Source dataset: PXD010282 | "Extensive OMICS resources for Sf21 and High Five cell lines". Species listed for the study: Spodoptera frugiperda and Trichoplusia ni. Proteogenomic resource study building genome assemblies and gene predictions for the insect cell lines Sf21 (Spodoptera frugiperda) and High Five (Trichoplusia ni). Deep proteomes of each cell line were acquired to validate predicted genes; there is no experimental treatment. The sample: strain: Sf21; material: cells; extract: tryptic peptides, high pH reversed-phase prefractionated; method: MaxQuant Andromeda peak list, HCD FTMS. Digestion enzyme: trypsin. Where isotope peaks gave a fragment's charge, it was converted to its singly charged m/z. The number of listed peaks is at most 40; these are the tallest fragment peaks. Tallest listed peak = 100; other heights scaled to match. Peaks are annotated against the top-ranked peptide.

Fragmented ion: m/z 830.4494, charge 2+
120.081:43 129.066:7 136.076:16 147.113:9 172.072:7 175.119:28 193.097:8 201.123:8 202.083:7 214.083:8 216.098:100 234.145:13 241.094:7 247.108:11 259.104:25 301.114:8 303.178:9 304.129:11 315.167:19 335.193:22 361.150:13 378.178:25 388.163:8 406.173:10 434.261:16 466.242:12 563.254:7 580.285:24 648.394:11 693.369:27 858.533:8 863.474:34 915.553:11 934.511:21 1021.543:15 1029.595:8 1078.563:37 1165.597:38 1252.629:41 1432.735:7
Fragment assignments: 147.113 = y1; 234.145 = y2; 335.193 = y3; 434.261 = y4; 648.394 = y6; 858.533 = y8; 915.553 = y9; 1029.595 = y10; 216.098 = b2; 315.167 = b3
Putative IDs:
* TNVTNTNGPITIVTSK, probability 0.99
PTMs: none
Calculated mass: 1658.8839 Da
Precursor error: +0.2 ppm
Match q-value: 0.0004
Precursor neutral mass: 1658.884 Da
Residues whose order the peaks leave open: T1-N2, T4-T6, P9-I10, T11-I12